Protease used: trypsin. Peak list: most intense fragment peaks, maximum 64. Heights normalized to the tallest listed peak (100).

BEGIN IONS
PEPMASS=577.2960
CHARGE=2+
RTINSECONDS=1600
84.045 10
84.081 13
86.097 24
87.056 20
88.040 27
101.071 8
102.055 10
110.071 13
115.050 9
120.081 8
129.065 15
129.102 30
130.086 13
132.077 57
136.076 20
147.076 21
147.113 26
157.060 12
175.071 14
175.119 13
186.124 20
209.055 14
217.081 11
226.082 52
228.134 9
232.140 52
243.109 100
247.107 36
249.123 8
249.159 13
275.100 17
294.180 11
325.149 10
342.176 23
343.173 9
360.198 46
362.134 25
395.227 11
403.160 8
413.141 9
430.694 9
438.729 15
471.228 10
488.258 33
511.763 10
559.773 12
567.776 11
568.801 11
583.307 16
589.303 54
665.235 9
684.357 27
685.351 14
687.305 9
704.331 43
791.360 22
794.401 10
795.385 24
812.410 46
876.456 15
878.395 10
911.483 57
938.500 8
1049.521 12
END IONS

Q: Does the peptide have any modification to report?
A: None to report.

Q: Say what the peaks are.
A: 147.113 -> y1, 294.180 -> y2, 395.227 -> y3, 583.307 -> y5, 684.357 -> y6, 812.410 -> y7, 911.483 -> y8, 243.109 -> b2, 342.176 -> b3, 129.102 -> y1-H2O, 130.086 -> y1-NH3, 794.401 -> y7-H2O, 795.385 -> y7-NH3, 511.763 -> y9-NH3^2, 226.082 -> b2-NH3, 325.149 -> b3-NH3, 87.056 -> a1, 84.045 -> imm. Q-NH3, 84.081 -> imm. K-NH3, 101.071 -> imm. Q, 120.081 -> imm. F

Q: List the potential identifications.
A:
#1 NQVQTSTTFK (prob. 99%)

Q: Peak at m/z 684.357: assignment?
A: The peak at m/z 684.357 belongs to y6, i.e. the last 6 residues (TSTTFK), charge 1+.

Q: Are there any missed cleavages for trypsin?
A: None present.